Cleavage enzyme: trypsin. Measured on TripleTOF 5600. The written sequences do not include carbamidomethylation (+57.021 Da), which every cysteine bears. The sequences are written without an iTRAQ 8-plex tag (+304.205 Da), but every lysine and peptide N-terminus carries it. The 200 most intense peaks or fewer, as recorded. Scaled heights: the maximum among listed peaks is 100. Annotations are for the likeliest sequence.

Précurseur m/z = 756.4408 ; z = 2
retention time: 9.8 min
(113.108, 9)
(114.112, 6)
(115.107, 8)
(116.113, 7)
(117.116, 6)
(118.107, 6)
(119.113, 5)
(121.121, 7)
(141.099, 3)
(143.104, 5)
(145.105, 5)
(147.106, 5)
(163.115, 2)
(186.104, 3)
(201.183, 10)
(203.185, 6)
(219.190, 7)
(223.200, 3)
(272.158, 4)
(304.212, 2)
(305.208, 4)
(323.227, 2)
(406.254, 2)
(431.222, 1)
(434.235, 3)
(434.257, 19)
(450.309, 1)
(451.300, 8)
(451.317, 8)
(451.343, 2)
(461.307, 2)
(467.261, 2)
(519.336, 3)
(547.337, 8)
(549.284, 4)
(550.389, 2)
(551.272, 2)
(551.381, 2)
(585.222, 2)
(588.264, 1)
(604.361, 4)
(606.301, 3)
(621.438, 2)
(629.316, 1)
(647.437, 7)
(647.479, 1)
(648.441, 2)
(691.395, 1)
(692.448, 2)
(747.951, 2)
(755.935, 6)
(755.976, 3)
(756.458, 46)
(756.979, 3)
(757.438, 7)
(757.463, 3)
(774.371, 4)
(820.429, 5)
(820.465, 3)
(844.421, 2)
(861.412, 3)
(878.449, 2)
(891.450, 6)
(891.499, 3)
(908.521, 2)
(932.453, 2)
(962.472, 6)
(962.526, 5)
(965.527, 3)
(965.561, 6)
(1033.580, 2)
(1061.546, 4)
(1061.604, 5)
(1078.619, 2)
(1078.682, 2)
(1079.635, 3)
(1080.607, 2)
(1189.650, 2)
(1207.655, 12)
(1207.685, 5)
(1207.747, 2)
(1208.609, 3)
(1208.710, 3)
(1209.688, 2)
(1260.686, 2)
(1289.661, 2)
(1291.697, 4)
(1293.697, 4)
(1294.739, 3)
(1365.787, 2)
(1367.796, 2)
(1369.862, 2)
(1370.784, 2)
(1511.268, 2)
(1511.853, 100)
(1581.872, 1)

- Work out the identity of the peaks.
  451.32 (y1); 550.39 (y2); 692.45 (y4); 908.52 (y6); 965.56 (y7); 434.26 (b1); 547.34 (b2); 604.36 (b3); 691.40 (b4); 820.43 (b5); 962.53 (b7); 891.50 (y6-NH3); 1061.60 (y8-NH3); 406.25 (a1); 519.34 (a2); 113.11 (reporter ion); 114.11 (reporter ion); 115.11 (reporter ion); 116.11 (reporter ion); 117.12 (reporter ion); 118.11 (reporter ion); 119.11 (reporter ion); 121.12 (reporter ion)

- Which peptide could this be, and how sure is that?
  ELGSEAAVK [99%]

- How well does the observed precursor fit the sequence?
  The error is -9.6 ppm relative to the theoretical m/z of 756.4481.

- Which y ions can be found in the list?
  y1, y2, y4, y6 and y7.

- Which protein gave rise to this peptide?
  Obg-like ATPase 1 (Ahy_B04g069871, A0A444ZDX5), residues 354 to 362.